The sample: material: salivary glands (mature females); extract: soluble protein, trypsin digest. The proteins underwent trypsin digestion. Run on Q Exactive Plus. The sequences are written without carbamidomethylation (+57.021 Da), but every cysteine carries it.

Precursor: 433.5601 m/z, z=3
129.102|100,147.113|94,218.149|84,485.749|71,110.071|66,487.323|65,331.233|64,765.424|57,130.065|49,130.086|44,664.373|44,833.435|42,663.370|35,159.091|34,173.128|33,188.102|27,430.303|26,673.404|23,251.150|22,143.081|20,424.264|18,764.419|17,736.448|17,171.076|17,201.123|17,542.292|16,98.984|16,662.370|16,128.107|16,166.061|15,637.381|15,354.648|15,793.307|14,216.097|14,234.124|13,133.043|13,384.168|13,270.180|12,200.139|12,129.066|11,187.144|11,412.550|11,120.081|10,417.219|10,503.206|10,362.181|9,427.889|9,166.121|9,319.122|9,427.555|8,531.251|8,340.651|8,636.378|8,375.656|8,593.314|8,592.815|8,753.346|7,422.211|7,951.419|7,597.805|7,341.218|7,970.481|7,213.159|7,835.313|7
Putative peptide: NTIHCWGVIAK (99%)
Mods: only the fixed ones
Theoretical neutral mass: 1297.6601 Da
Matched intensity: 62%
Bond coverage: 10 of 10
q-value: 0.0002
Order not fixed by the main ion series: none
Labelled peaks:
m/z 147.113: y1
m/z 218.149: y2
m/z 331.233: y3
m/z 166.121: y3²⁺
m/z 430.303: y4
m/z 487.323: y5
m/z 673.404: y6
m/z 833.435: y7
m/z 417.219: y7²⁺
m/z 485.749: y8²⁺
m/z 542.292: y9²⁺
m/z 592.815: y10²⁺
m/z 216.097: b2
m/z 129.102: y1-H2O
m/z 130.086: y1-NH3
m/z 200.139: y2-H2O
m/z 201.123: y2-NH3
m/z 951.419: b8-NH3
m/z 188.102: a2
m/z 427.555: precursor-H2O³⁺
m/z 427.889: precursor-NH3³⁺
m/z 213.159: internal-VI
m/z 251.150: internal-IH
m/z 270.180: internal-GVI
m/z 341.218: internal-GVIA
m/z 503.206: internal-CWGV
m/z 110.071: imm. H
m/z 133.043: imm. C(cam)
m/z 159.091: imm. W
m/z 593.314: y10²⁺ 13C